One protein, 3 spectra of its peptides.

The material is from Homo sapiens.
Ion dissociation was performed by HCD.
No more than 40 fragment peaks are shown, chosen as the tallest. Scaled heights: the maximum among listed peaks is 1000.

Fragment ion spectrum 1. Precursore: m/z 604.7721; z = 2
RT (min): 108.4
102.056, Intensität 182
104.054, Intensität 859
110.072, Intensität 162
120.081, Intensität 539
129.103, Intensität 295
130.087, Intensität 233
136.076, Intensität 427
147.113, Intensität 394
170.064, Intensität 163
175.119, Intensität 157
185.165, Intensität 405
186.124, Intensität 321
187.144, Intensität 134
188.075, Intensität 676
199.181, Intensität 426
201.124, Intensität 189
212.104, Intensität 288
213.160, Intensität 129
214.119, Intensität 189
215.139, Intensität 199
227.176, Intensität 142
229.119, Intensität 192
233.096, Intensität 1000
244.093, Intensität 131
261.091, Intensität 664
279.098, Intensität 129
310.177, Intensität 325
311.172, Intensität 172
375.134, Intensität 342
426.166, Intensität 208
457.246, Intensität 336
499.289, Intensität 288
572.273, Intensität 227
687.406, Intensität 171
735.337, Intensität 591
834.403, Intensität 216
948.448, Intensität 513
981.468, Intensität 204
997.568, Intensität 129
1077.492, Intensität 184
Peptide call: MENVYDFYK (confidence 0.99)
Labelled peaks:
imm. E	102.056
imm. M	104.054
imm. F	120.081
y_1-H2O	129.103
y_1-NH3	130.087
imm. Y	136.076
y_1	147.113
internal NV-CO	186.124
internal NV	214.119
a_2	233.096
internal EN	244.093
b_2	261.091
internal YD	279.098
y_2	310.177
b_3	375.134
internal YDF	426.166
y_3	457.246
y_4	572.273
y_5	735.337
y_6	834.403
y_7	948.448
y_8	1077.492

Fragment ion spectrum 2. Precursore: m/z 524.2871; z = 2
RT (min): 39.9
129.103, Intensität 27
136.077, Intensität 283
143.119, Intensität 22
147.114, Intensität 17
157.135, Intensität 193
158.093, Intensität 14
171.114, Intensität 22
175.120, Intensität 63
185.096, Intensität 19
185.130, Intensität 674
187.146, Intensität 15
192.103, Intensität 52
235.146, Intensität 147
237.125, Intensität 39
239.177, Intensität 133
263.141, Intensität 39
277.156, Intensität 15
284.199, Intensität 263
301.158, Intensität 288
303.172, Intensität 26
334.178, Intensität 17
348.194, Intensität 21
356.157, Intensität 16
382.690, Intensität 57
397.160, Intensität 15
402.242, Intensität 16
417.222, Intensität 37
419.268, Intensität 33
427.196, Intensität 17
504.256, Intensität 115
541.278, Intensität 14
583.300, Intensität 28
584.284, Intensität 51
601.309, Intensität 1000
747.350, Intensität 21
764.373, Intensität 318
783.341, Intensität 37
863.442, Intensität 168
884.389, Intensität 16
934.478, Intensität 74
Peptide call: IAVYPSGNAR (confidence 0.99)
Labelled peaks:
imm. Y	136.077
internal AV-CO	143.119
a_2	157.135
y_1-NH3	158.093
internal AV	171.114
y_1	175.120
b_2	185.130
internal VY-CO	235.146
internal VY	263.141
b_3	284.199
y_6²⁺	301.158
internal AVY	334.178
internal PSGN	356.157
y_7²⁺	382.690
y_4	417.222
internal PSGNA	427.196
y_5	504.256
y_6-H2O	583.300
y_6-NH3	584.284
y_6	601.309
y_7-NH3	747.350
y_7	764.373
y_8	863.442
y_9	934.478

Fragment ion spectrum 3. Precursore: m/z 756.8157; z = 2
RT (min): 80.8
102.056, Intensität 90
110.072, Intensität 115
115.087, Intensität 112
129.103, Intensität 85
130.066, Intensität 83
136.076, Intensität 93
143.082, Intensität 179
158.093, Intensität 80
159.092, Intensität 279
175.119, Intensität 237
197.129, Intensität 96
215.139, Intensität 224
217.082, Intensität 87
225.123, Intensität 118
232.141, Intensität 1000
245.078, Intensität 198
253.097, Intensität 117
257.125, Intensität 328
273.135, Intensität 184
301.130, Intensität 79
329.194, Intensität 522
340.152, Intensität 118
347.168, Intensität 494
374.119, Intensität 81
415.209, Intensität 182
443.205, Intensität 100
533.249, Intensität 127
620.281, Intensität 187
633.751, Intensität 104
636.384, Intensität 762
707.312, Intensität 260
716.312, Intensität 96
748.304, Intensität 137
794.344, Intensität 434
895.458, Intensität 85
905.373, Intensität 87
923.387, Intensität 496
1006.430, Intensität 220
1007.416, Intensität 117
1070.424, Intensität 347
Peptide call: AANWM[Oxidation]ESSSWDGR (confidence 0.99)
Labelled peaks:
imm. E	102.056
a_2	115.087
b_2	143.082
y_1-NH3	158.093
imm. W	159.092
y_1	175.119
internal ES	217.082
y_2	232.141
b_3	257.125
internal NW-CO	273.135
internal NW	301.130
y_3	347.168
a_4	415.209
b_4	443.205
y_4	533.249
y_5	620.281
y_6	707.312
p-NH3²⁺	748.304
y_7	794.344
y_8-H2O	905.373
y_8	923.387
y_9-CH4SO	1006.430
y_9	1070.424

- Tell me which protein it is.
  Hydroxymethylglutaryl-CoA synthase, mitochondrial (HMGCS2, P54868).

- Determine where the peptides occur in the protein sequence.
  AANWMESSSWDGR (176-188), IAVYPSGNAR (197-206), MENVYDFYK (235-243).

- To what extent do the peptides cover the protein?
  The covered part amounts to 32 of 508 residues (6%).